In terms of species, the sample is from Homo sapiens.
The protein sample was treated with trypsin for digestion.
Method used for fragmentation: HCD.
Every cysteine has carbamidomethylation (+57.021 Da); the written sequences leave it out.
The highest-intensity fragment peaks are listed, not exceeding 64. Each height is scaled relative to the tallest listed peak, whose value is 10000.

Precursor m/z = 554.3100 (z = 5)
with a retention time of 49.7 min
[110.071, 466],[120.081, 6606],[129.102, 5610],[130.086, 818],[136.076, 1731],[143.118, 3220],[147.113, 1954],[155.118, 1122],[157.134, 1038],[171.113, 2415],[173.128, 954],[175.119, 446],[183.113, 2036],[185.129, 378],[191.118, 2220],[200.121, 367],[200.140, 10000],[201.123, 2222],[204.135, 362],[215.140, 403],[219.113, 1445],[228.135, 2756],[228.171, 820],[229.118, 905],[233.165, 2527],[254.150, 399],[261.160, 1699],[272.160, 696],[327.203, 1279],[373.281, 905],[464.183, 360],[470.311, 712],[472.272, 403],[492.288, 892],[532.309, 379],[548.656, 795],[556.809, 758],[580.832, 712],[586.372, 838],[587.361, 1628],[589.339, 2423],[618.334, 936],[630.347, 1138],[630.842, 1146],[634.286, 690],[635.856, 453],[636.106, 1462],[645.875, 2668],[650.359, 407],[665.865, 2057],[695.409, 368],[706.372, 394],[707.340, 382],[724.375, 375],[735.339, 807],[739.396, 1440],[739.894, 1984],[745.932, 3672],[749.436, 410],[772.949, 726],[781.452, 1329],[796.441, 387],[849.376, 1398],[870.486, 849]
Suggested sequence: NLVKNKIETHLFAFEIYFRKEK (90%)
Mods: none; Chemical formula: C131H203N33O33; Calculated mass: 2766.5221 Da; Mass error: -3.1 ppm; Backbone bonds with an ion: 10 of 21; From protein: N-alpha-acetyltransferase 15, NatA auxiliary subunit (NAA15, Q9BXJ9); Protein positions: 666-687; Taxon: Homo sapiens; Observed mass: 2766.514 Da
Annotation: 110.071 is imm H, 120.081 is imm F, 129.102 is y1-H2O, 130.086 is y1-NH3, 136.076 is imm Y, 147.113 is y1, 191.118 is internal-FA-CO, 200.140 is a2, 219.113 is internal-FA, 228.135 is b2, 228.171 is internal-VK, 233.165 is internal-LF-CO, 261.160 is internal-LF, 327.203 is b3, 470.311 is internal-VKNK, 492.288 is y7 2+, 556.809 is y8 2+, 580.832 is b10-NH3 2+, 589.339 is b10 2+, 630.347 is y9 2+, 645.875 is b11 2+, 665.865 is y10 2+, 739.396 is y11 2+, 739.894 is y11 2+ isotope, 745.932 is b13-H2O 2+, 870.486 is y6